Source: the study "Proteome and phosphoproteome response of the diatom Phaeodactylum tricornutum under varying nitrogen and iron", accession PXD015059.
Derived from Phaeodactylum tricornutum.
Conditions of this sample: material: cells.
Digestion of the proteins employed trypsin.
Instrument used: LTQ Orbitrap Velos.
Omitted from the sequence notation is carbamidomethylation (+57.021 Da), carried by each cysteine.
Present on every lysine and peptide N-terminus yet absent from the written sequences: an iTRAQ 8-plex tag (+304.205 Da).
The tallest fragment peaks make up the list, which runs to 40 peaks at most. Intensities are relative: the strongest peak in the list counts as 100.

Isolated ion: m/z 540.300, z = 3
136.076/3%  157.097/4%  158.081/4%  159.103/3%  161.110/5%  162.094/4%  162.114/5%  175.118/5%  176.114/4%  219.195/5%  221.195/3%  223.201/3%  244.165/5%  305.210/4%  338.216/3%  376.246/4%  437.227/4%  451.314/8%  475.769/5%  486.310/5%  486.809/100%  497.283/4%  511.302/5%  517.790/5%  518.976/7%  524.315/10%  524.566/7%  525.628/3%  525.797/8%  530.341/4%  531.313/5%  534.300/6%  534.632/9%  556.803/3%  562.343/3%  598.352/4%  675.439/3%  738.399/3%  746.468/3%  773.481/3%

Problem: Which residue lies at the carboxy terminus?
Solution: Lysine (K)

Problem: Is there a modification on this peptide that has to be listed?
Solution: Yes, specifically oxidation on M6 and oxidation on M9.

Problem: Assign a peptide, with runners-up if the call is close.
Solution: {"ASVIAM(+15.99)GAM(+15.99)K": "90%"}

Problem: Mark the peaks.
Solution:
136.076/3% [?]  157.097/4% [?]  158.081/4% [?]  159.103/3% [?]  161.110/5% [?]  162.094/4% [?]  162.114/5% [?]  175.118/5% [?]  176.114/4% [?]  219.195/5% [?]  221.195/3% [?]  223.201/3% [?]  244.165/5% [?]  305.210/4% [tag ion]  338.216/3% [?]  376.246/4% [b1]  437.227/4% [y5 2+]  451.314/8% [y1]  475.769/5% [?]  486.310/5% [?]  486.809/100% [?]  497.283/4% [?]  511.302/5% [?]  517.790/5% [?]  518.976/7% [precursor-CH4SO 3+]  524.315/10% [?]  524.566/7% [?]  525.628/3% [?]  525.797/8% [?]  530.341/4% [?]  531.313/5% [?]  534.300/6% [precursor-H2O 3+]  534.632/9% [precursor-NH3 3+]  556.803/3% [?]  562.343/3% [b3]  598.352/4% [y2]  675.439/3% [b4]  738.399/3% [?]  746.468/3% [b5]  773.481/3% [?]

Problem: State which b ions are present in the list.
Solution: b1, b3, b4 and b5.

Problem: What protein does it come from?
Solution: NADP-dependent oxidoreductase domain-containing protein (PHATRDRAFT_43140, B7FQS2), residues 104 to 113.

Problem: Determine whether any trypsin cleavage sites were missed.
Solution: Zero.